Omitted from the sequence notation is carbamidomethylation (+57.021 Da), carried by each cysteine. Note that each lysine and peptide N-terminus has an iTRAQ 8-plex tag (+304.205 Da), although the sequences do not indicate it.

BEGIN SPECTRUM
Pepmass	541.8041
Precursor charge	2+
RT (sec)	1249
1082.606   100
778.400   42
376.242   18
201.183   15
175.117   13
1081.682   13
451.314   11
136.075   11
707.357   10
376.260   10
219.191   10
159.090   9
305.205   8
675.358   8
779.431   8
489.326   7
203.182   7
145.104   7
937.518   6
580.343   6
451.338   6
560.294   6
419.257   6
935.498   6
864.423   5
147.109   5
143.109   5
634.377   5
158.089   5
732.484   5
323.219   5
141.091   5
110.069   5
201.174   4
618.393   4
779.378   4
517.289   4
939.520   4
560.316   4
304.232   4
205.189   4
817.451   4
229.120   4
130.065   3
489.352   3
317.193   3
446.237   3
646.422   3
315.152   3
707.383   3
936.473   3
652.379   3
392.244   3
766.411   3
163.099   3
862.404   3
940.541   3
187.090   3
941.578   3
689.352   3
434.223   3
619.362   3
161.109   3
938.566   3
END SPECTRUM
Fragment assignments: 175.12 y1 +R; 317.19 y3 +AA; 560.29 y5 +GW; 707.36 y6 +F; 580.34 b3 +AFG; 766.41 b4 +W; 158.09 y1-NH3; 1082.61 precursor; 159.09 imm(W)
First choice: AFGWAAR
Conf.: very likely, 90%
Modifications: only the fixed ones
Chemical formula: C44[13C]7H75N14[15N]O11
Precursor mass error: -3.6 ppm
Matched intensity: 32%
Precursor neutral mass: 1081.594 Da
Order not shown by the fragments: none

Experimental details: The sample is from Arachis hypogaea. Recorded for this sample: run type: fraction series; material: shell; extract: high-pH reversed-phase peptide fraction; itraq channels: mixed treatment conditions. Enzymatic digestion was performed using trypsin. The data come from TripleTOF 5600.